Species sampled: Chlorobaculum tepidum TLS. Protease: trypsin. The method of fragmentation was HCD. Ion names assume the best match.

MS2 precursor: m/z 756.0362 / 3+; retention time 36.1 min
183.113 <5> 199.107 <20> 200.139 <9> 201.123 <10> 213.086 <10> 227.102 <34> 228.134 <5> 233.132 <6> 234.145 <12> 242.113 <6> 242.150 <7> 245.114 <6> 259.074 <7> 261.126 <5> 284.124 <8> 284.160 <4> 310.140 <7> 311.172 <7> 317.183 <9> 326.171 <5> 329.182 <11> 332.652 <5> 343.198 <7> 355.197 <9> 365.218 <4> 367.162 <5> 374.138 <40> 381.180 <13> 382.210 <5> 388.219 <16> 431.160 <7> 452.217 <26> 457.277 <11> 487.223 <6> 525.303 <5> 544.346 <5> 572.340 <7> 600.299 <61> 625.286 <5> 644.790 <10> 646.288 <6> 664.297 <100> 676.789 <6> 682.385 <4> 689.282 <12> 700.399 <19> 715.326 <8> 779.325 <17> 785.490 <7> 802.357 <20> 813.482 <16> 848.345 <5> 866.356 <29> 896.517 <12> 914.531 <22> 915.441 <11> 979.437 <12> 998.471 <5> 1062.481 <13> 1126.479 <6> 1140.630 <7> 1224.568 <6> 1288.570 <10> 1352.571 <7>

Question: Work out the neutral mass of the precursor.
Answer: The neutral mass is 2265.087 Da, from (m/z − 1.00728) × 3.

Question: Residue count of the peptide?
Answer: Its length is 21 residues.

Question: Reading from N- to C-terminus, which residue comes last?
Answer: Lysine (K)

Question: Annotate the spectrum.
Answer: 183.113 b2-NH3; 199.107 int(TP); 200.139 b2; 201.123 int(SI); 213.086 int(DP); 227.102 int(PE); 233.132 int(M[Oxidation]L-CO); 234.145 y2; 242.150 int(IQ); 261.126 int(M[Oxidation]L); 284.124 y5++; 311.172 int(SIQ-H2O); 317.183 y3-CH4SO; 329.182 int(SIQ); 332.652 y6++; 343.198 int(QLT); 355.197 b4-NH3; 374.138 int(PEM[Oxidation]); 381.180 y3; 388.219 y4-CH4SO; 431.160 int(PDAM[Oxidation]); 452.217 y4; 487.223 int(PEM[Oxidation]L); 544.346 a6; 572.340 b6; 600.299 y6-CH4SO; 644.790 y12-CH4SO++; 646.288 y6-H2O; 664.297 y6; 676.789 y12++; 682.385 b7-H2O; 689.282 int(PEM[Oxidation]LSD); 700.399 b7; 715.326 y7-CH4SO; 779.325 y7; 785.490 a8; 802.357 y8-CH4SO; 813.482 b8; 848.345 y8-H2O; 866.356 y8; 896.517 b9-H2O; 914.531 b9; 915.441 y9-CH4SO; 979.437 y9; 998.471 y18++; 1062.481 y10-CH4SO; 1126.479 y10; 1140.630 b11; 1288.570 y12-CH4SO; 1352.571 y12

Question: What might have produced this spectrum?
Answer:
- AKATSIQLTPEM[Oxidation]LSDPDAM[Oxidation]SK | 0.99

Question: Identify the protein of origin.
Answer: LemA family protein (CT1790.1, Q4W537), residues 77 to 97.

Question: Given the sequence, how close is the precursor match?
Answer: Taking 756.0362 as the calculated m/z, the error equals 0.0 ppm.

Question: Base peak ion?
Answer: m/z 664.297 represents y6, namely the last 6 residues (PDAMSK), charge 1+.